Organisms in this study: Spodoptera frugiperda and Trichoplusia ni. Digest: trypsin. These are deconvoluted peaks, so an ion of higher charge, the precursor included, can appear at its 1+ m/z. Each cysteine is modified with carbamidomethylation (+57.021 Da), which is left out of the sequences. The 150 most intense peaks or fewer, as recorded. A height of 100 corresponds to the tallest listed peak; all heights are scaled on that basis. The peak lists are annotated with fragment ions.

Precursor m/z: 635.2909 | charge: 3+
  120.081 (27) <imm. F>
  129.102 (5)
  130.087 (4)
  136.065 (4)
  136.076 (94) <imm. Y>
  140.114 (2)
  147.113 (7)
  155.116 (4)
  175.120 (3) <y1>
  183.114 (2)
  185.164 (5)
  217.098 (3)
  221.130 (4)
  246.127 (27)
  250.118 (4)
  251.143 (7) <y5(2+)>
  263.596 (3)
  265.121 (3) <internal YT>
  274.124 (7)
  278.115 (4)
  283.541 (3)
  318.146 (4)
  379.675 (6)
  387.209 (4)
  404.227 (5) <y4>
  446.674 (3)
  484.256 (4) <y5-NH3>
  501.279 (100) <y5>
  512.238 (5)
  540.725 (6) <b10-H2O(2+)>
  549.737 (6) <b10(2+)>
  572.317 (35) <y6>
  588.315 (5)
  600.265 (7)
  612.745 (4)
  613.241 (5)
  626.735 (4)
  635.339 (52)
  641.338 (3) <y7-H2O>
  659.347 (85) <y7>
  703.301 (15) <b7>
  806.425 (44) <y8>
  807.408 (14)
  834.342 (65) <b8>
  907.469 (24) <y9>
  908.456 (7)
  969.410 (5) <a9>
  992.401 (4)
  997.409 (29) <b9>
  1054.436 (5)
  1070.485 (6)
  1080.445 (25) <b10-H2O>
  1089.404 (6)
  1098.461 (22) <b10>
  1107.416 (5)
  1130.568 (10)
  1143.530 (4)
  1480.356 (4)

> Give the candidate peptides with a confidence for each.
{"GERESSGMYTFSAPTAGR": "99%"}

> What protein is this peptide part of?
Transmembrane emp24 domain-containing protein 2 (LOC113502958, A0A7E5WIK2, Trichoplusia ni), residues 76 to 93.

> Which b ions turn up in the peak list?
b7, b8, b9 and b10.

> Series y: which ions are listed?
y1, y4, y5, y6, y7, y8 and y9.

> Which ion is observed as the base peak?
m/z 501.279 is identified as y5, representing the last 5 residues (PTAGR), charge 1+.